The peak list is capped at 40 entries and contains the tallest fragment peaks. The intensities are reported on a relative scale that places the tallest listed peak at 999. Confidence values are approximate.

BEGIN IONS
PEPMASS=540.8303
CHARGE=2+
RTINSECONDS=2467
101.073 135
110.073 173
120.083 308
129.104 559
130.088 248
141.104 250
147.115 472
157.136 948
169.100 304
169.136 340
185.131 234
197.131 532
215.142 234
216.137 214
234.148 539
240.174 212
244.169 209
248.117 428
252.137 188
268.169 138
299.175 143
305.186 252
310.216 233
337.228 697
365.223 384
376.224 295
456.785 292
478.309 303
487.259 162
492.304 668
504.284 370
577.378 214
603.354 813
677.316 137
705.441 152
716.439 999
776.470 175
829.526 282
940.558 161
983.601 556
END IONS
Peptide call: no peptide assigned
Measured neutral mass: 1079.646 Da

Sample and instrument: Cleavage enzyme: trypsin. Instrument: Q Exactive HF-X (fragmentation by HCD).